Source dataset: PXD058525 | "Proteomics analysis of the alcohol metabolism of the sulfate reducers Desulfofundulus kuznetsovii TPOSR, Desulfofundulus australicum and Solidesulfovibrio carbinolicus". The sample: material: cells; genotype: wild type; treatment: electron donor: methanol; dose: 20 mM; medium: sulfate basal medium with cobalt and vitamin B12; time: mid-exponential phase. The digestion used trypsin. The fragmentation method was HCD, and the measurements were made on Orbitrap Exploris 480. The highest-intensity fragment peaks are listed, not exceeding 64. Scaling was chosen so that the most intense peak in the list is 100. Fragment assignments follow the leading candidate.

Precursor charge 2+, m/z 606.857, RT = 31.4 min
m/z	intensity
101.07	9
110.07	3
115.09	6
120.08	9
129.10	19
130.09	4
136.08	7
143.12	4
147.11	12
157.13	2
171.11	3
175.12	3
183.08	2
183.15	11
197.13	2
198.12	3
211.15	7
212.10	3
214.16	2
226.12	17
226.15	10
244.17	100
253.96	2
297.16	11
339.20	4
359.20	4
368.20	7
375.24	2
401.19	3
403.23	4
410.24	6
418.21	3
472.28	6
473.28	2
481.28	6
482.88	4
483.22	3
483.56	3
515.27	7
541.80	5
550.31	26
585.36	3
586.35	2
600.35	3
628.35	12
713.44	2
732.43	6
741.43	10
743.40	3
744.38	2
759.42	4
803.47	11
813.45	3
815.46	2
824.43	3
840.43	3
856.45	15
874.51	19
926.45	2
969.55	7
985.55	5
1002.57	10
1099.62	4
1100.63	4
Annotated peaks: {"y1+ +K": 147.11, "y2+ +P": 244.17, "y3+ +D": 359.20, "y4+ +I": 472.28, "y5+ +I": 585.36, "y6+ +F": 732.43, "y7+ +A": 803.47, "y8+ +A": 874.51, "y9+ +Q": 1002.57, "y10+ +P": 1099.62, "y10++": 550.31, "b2+ +LP": 211.15, "b3+ +Q": 339.20, "b4+ +A": 410.24, "b5+ +A": 481.28, "b6+ +F": 628.35, "b7+ +I": 741.43, "b9+ +ID": 969.55, "y1-H2O+": 129.10, "y1-NH3+": 130.09, "y9-NH3+": 985.55, "y10-NH3++": 541.80, "a2+": 183.15, "a6+": 600.35, "a7+": 713.44, "internal PQ-CO": 198.12, "internal PQ": 226.12, "internal PQA": 297.16, "internal PQAA": 368.20, "internal AAFI": 403.23, "internal QAAF": 418.21, "internal PQAAF": 515.27, "imm(Q)": 101.07, "imm(F)": 120.08, "y10+ 13C": 1100.63}
Matches:
- LPQAAFIIDPK: 0.99
PTMs: none; Chemical formula: C58H93N13O15; Explained intensity: 78%; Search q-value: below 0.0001; Protein match: Small ribosomal subunit protein uS2 (rpsB, A0A4P6HGZ6); Residues: 157-167; Order not shown by the fragments: none